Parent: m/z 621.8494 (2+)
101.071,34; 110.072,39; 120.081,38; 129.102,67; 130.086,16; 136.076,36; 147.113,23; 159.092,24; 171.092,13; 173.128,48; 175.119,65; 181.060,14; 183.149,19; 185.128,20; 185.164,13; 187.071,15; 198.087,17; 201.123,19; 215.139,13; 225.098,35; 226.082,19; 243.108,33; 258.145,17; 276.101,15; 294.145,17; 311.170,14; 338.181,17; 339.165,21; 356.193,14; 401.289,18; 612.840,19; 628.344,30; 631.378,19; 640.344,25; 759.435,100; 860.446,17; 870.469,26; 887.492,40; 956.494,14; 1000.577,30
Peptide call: QNLQGATELLR, 90%
Precursor error: +9.2 ppm | Backbone bonds with an ion: 6 of 10 | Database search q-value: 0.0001 | Source protein: Chromo domain-containing protein (NCU08362, V5IQU3) | Measured neutral mass: 1241.684 Da | Order not shown by the fragments: Q1-N2, G5-A6, T7-E8
Peak identities: y7 = 759.44, y1 = 175.12, y8 = 887.49, b2-H2O = 225.10, a1 = 101.07, b2 = 243.11, y9 = 1000.58, y8-NH3 = 870.47, b3-NH3 = 339.17, y5 = 631.38, parent-H2O 2+ = 612.84, b2-NH3 = 226.08, y3 = 401.29, b3-H2O = 338.18, b3 = 356.19

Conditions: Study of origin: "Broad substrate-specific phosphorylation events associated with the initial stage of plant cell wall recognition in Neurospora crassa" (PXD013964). The sample is from Neurospora crassa. Sample details: strain: FGSC 2489; genotype: wild type; medium: Vogel's salts, pre-grown on 2% sucrose; treatment: glucomannodextrins; dose: 2 mM; time: 2 minute. Digestion of the proteins employed trypsin. The instrument in this experiment was Q Exactive.